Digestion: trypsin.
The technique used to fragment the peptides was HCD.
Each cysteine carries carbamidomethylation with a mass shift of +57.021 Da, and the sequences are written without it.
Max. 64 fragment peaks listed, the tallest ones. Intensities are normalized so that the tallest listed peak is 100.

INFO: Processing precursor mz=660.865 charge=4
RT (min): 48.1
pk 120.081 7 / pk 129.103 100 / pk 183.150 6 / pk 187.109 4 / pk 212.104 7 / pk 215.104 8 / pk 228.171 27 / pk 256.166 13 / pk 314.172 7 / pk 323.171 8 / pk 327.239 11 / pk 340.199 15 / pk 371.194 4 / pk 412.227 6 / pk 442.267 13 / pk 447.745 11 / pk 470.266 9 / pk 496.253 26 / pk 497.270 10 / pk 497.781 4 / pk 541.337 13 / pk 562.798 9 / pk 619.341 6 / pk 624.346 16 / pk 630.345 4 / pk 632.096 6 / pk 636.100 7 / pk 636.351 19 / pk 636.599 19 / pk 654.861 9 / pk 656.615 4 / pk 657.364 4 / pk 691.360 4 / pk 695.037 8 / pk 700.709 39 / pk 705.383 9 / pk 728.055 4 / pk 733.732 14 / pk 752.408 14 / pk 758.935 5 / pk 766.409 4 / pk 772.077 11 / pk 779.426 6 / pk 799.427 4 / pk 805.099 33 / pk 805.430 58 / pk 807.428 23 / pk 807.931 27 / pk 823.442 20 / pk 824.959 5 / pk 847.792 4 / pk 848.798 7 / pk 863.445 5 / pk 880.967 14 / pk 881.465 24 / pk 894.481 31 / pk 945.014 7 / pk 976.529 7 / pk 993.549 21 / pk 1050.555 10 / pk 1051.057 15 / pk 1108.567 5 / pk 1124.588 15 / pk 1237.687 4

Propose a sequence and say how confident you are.
1. VKVDVPNKFGFTALMVAAQKGYTR: firm, 99%

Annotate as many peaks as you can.
  120.081 immonium F
  187.109 internal-VD-CO
  212.104 internal-PN
  215.104 internal-VD
  228.171 b2
  314.172 internal-VDV
  327.239 b3
  340.199 internal-PNK
  412.227 y7++
  442.267 b4
  447.745 y8++
  496.253 y4
  541.337 b5
  562.798 y10++
  619.341 y11++
  624.346 y5
  630.345 b18+++
  636.100 y23++++
  636.351 y23++++ M+1
  636.599 y23++++ M+2
  654.861 y12++
  656.615 parent-NH3++++
  691.360 internal-PNKFGF
  700.709 y19+++
  705.383 y13++
  733.732 y20+++
  752.408 y6
  758.935 b14++
  772.077 y21+++
  805.099 y22+++
  805.430 y7-H2O
  807.428 y15++
  807.931 y15++ M+1
  823.442 y7
  847.792 y23+++
  880.967 y16++
  881.465 y16++ M+1
  894.481 y8
  945.014 b18++
  976.529 y9-NH3
  993.549 y9
  1050.555 y19++
  1051.057 y19++ M+1
  1124.588 y10
  1237.687 y11